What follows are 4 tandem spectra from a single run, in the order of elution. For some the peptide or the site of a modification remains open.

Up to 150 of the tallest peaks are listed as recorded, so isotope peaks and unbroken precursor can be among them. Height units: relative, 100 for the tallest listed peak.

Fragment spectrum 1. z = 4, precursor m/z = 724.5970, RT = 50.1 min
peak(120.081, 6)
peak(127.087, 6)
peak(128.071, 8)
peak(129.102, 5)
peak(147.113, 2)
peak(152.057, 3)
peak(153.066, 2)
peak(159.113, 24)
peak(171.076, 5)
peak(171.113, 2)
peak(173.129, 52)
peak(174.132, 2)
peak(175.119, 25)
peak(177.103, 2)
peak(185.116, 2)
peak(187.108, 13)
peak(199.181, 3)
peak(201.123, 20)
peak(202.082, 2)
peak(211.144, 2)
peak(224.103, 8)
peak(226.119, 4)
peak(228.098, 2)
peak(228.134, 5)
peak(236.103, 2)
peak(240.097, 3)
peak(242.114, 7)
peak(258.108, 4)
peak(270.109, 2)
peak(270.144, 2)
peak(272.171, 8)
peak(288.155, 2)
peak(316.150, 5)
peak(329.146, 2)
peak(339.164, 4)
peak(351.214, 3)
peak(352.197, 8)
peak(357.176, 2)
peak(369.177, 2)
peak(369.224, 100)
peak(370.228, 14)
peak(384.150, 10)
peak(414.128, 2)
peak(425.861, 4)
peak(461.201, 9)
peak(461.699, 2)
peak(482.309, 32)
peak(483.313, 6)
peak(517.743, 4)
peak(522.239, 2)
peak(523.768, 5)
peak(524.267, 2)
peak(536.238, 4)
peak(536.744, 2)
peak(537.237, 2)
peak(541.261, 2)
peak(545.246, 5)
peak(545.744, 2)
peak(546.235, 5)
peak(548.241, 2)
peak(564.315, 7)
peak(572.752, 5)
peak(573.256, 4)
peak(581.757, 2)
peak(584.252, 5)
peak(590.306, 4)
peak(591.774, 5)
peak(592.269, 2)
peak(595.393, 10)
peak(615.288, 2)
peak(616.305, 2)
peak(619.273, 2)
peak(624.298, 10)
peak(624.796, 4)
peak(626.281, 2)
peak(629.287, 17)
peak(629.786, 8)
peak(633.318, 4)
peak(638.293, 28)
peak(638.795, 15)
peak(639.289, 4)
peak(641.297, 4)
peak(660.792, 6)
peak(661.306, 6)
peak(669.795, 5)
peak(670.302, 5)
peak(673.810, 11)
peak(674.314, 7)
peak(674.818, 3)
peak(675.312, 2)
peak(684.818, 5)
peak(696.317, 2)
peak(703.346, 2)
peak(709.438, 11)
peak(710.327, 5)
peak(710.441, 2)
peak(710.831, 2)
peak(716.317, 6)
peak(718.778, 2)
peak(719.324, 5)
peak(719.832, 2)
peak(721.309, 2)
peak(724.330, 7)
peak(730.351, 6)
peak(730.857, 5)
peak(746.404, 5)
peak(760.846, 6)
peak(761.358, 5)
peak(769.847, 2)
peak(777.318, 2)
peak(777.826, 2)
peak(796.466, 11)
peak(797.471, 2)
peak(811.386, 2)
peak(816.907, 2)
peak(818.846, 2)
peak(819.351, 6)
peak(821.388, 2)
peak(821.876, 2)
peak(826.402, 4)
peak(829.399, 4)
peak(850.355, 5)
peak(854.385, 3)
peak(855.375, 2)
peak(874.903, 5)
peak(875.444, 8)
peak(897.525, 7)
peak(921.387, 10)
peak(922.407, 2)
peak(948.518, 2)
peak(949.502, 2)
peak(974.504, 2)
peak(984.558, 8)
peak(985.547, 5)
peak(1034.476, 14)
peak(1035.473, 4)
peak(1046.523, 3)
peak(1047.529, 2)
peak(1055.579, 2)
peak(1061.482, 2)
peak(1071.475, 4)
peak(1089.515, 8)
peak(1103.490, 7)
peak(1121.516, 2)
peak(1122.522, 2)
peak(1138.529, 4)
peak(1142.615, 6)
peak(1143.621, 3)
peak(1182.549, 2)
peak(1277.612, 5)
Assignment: TVSS(ph)PPTS(ph)PRPGSAATVSASTSNIIPPR (0.35); alternatively TVSS(ph)PPTSPRPGS(ph)AATVSASTSNIIPPR (0.25); alternatively TVSSPPTS(ph)PRPGS(ph)AATVSASTSNIIPPR (0.10); alternatively TVSS(ph)PPTSPRPGSAAT(ph)VSASTSNIIPPR (0.10); alternatively something else (0.20)
Too few site-determining ions to place the modification firmly.
Neutral mass: 2894.359 Da
Peaks accounted for for the first candidate:
- internal VS-28, 159.113
- a2, 173.129
- a2 13C, 174.132
- y1, 175.119
- y3(2+), 185.116
- internal VS, 187.108
- b2, 201.123
- internal SN, 202.082
- internal IP, 211.144
- internal PGS-18, 224.103
- internal NI, 228.134
- internal PGS, 242.114
- b3-18, 270.144
- y2, 272.171
- b3, 288.155
- y3-18, 351.214
- y3-17, 352.197
- b4-98, 357.176
- y3, 369.224
- y3 13C, 370.228
- y4, 482.309
- y4 13C, 483.313
- y5, 595.393
- y6, 709.438
- y6 13C, 710.441
- internal PPTS(ph)PR, 716.317
- b15(2+), 777.318
- b15(2+) 13C, 777.826
- y7, 796.466
- y7 13C, 797.471
- b16-18(2+), 818.846
- y8, 897.525
- y9, 984.558
- y10, 1055.579
- y11, 1142.615
- y11 13C, 1143.621

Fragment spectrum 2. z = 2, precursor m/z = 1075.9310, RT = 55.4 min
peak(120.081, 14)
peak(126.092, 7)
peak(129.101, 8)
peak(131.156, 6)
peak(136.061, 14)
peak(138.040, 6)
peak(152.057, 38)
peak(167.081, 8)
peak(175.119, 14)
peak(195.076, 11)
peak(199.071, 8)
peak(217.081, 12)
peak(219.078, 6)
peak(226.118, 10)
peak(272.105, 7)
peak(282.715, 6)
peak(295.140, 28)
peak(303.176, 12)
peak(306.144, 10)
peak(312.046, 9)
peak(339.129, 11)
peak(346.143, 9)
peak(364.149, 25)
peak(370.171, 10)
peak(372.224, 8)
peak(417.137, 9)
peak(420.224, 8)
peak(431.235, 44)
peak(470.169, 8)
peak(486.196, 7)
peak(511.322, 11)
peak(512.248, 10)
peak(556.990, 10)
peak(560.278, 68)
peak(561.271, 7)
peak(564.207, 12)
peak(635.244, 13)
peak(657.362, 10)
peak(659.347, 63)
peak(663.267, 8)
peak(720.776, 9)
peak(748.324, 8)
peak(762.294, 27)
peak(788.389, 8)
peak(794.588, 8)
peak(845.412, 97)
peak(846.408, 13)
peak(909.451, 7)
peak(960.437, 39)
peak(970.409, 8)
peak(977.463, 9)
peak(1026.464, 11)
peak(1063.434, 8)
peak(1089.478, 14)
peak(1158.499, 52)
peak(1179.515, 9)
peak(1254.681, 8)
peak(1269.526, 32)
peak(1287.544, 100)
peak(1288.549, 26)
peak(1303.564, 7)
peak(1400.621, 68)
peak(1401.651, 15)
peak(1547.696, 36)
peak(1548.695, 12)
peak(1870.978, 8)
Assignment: ASMSEFLES(ph)EDGEVEQQR (0.99)
Calculated mass: 2149.8511 Da; Mass error: -1.7 ppm; Share of listed intensity explained: 61%; Taxon: Homo sapiens; Neutral mass: 2149.847 Da
Peaks accounted for:
- Imm-F, 120.081
- y1, 175.119
- internal SE-18, 199.071
- internal SE, 217.081
- internal SM, 219.078
- b3-18, 272.105
- y2, 303.176
- internal SEF, 364.149
- y3, 431.235
- y4, 560.278
- b6-18, 635.244
- y5, 659.347
- y6, 788.389
- y7, 845.412
- y7 13C, 846.408
- y8, 960.437
- y9, 1089.478
- y10-98, 1158.499
- y11-98, 1287.544
- y11-98 13C, 1288.549
- y12-98, 1400.621
- y13-98, 1547.696
- y13-98 13C, 1548.695

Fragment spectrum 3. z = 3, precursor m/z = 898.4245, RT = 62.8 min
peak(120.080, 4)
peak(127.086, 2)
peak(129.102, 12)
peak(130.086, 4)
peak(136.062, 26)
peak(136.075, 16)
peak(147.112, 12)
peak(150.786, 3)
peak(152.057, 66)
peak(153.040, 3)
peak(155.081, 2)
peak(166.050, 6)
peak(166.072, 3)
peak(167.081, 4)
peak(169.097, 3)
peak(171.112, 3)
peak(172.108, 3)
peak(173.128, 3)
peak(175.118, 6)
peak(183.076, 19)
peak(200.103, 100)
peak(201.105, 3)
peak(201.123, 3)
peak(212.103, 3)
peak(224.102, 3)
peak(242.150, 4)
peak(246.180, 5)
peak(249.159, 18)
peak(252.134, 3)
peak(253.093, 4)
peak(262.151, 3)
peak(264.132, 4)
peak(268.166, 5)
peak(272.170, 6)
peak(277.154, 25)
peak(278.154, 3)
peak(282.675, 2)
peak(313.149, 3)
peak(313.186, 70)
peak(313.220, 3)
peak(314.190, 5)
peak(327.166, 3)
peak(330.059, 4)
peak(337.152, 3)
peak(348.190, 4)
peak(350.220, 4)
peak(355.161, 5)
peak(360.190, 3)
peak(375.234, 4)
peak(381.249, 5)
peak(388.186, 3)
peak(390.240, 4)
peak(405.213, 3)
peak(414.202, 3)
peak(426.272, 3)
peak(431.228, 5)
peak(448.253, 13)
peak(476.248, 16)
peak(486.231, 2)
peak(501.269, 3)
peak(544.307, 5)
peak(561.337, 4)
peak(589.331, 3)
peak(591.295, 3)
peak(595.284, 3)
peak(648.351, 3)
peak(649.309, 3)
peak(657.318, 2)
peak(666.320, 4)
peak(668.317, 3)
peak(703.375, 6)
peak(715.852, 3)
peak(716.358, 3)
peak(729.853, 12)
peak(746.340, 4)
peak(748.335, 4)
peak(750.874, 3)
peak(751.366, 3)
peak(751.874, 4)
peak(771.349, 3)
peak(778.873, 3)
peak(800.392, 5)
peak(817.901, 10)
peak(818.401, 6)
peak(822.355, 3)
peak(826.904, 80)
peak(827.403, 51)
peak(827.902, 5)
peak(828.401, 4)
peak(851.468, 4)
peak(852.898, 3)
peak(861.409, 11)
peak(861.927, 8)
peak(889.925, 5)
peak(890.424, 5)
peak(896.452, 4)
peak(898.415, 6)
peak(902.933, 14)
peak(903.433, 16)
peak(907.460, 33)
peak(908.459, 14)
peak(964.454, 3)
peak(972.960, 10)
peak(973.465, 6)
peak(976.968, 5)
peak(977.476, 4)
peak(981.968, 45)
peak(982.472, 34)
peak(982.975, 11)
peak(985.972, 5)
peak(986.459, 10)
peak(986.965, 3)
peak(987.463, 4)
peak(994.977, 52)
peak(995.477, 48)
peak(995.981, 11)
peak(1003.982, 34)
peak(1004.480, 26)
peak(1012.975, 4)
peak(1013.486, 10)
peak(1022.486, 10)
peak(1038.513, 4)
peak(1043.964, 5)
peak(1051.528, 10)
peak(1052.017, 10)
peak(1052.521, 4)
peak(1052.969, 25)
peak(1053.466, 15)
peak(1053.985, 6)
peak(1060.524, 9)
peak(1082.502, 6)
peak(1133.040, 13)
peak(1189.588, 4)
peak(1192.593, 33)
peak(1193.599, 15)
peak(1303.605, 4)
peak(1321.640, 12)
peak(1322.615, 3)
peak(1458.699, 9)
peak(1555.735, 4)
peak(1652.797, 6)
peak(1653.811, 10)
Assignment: AQLYLPSTS(ph)PPHEGLDGFAQELSR (0.90); alternatively AQLYLPS(ph)TSPPHEGLDGFAQELSR (0.05)
Too few site-determining ions to place the modification firmly.
Calculated mass: 2692.2534 Da; Mass error: -0.6 ppm; Share of listed intensity explained: 53%; Taxon: Homo sapiens; Neutral mass: 2692.252 Da
Peaks accounted for for the first candidate:
- Imm-F, 120.080
- Imm-Y, 136.075
- internal GL, 171.112
- a2, 172.108
- internal LS-28, 173.128
- y1, 175.118
- b2-17, 183.076
- b2, 200.103
- b2 13C, 201.105
- internal LS, 201.123
- internal QL, 242.150
- internal LY-28, 249.159
- y2, 262.151
- internal LY, 277.154
- b3, 313.186
- b3 13C, 314.190
- y3, 375.234
- internal LYL, 390.240
- internal QLY, 405.213
- a4, 448.253
- b4, 476.248
- a5, 561.337
- b5, 589.331
- y6, 703.375
- y13(2+), 729.853
- y15-18(2+), 817.901
- y15-18(2+) 13C, 818.401
- y15(2+), 826.904
- y15(2+) 13C, 827.403
- y15(2+) 13C2, 827.902
- y15(2+) 13C3, 828.401
- y16-98(2+), 861.409
- y8, 907.460
- y8 13C, 908.459
- y19-98(2+), 1003.982
- y19-98(2+) 13C, 1004.480
- y9, 1022.486
- y19-18(2+), 1043.964
- y19(2+), 1052.969
- y19(2+) 13C, 1053.466
- y20-98(2+), 1060.524
- y11, 1192.593
- y11 13C, 1193.599
- y12, 1321.640
- y13, 1458.699
- y14, 1555.735
- y15, 1652.797
- y15 13C, 1653.811

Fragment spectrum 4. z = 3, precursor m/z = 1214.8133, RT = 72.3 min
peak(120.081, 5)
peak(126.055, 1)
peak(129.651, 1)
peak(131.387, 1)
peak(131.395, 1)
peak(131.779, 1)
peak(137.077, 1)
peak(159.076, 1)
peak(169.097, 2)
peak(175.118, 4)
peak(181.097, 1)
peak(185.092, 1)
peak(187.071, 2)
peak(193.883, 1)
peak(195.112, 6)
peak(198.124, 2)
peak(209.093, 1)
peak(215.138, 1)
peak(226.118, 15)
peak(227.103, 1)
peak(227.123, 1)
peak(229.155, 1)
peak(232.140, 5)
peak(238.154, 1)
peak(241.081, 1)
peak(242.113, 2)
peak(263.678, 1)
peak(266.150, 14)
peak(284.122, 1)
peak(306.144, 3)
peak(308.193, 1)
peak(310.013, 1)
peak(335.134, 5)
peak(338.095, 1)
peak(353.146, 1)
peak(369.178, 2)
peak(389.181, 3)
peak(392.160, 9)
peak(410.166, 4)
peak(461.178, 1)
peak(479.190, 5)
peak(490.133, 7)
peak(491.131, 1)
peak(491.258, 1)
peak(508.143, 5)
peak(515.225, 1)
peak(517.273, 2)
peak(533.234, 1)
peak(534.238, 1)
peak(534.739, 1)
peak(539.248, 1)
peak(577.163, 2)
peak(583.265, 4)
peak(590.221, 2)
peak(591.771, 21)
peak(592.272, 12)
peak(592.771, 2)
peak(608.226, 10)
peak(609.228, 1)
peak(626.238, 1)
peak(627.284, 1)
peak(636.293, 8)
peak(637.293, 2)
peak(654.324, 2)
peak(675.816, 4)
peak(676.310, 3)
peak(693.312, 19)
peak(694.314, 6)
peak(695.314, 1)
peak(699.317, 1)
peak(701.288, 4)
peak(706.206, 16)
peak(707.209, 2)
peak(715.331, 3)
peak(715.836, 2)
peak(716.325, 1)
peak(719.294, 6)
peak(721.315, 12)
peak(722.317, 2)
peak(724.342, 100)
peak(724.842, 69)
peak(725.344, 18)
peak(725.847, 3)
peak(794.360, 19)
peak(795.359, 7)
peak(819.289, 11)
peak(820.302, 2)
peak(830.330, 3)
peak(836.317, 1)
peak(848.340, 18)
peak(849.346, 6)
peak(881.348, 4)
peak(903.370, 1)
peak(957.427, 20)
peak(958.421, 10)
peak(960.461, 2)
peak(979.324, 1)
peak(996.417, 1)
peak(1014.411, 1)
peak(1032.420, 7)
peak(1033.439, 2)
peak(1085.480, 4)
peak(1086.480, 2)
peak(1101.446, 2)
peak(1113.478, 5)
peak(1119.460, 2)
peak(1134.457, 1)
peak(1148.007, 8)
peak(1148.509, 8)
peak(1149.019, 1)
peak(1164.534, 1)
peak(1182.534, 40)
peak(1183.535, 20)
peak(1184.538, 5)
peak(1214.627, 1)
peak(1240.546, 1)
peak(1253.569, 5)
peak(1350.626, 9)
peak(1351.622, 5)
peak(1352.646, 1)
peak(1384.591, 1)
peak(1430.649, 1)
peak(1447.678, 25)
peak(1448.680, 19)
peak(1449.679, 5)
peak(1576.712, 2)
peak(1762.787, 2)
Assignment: (pyro)-QAS(ph)TGSELC(cam)SPS(ph)PGSGSFGEEPPAPQYTGPFC(cam)GR (0.30); alternatively (pyro)-QAS(ph)TGSELC(cam)S(ph)PSPGSGSFGEEPPAPQYTGPFC(cam)GR (0.25); alternatively (pyro)-QAS(ph)TGS(ph)ELC(cam)SPSPGSGSFGEEPPAPQYTGPFC(cam)GR (0.20); alternatively (pyro)-QAST(ph)GS(ph)ELC(cam)SPSPGSGSFGEEPPAPQYTGPFC(cam)GR (0.10); alternatively something else (0.15)
Too few site-determining ions to place the modification firmly.
Neutral mass: 3641.418 Da
Peaks accounted for for the first candidate:
- Imm-F, 120.081
- internal TG, 159.076
- internal PA, 169.097
- y1, 175.118
- internal SP, 185.092
- internal GE, 187.071
- internal PP, 195.112
- internal PQ-28, 198.124
- internal EP-18, 209.093
- internal PQ, 226.118
- internal EP, 227.103
- internal PQ 13C, 227.123
- y2, 232.140
- internal PGS, 242.113
- internal PPA, 266.150
- b4-98, 353.146
- internal PQY, 389.181
- b5-98, 410.166
- b5-18, 490.133
- internal PPAPQ, 491.258
- b5, 508.143
- internal PGSGSF, 533.234
- b6-18, 577.163
- y10(2+), 591.771
- y10(2+) 13C, 592.272
- y10(2+) 13C2, 592.771
- b7-98, 626.238
- y11(2+), 627.284
- y5, 636.293
- y5 13C, 637.293
- internal PPAPQY, 654.324
- y12(2+), 675.816
- y6, 693.312
- y6 13C, 694.314
- y6 13C2, 695.314
- b7-18, 706.206
- b7-18 13C, 707.209
- y13-18(2+), 715.331
- y13-18(2+) 13C, 715.836
- y13(2+), 724.342
- y13(2+) 13C, 724.842
- y13(2+) 13C2, 725.344
- y13(2+) 13C3, 725.847
- y7, 794.360
- y7 13C, 795.359
- b8-18, 819.289
- y8, 957.427
- b9-18, 979.324
- y9, 1085.480
- y9 13C, 1086.480
- y22(2+), 1148.007
- y22(2+) 13C, 1148.509
- y22(2+) 13C2, 1149.019
- y10-18, 1164.534
- y10, 1182.534
- y10 13C, 1183.535
- y10 13C2, 1184.538
- y11, 1253.569
- y12, 1350.626
- y12 13C, 1351.622
- y13-17, 1430.649
- y13, 1447.678
- y13 13C, 1448.680
- y13 13C2, 1449.679
- y14, 1576.712
- y16, 1762.787

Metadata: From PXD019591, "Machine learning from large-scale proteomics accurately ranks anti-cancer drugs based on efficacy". The biological material was derived from Homo sapiens. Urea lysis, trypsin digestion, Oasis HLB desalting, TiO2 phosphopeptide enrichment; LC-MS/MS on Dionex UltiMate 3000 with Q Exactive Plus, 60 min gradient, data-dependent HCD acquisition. Conditions of this sample: material: cancer cell line. For digestion, trypsin was used. The measurements used Q Exactive Plus as the mass spectrometer and HCD for fragmentation.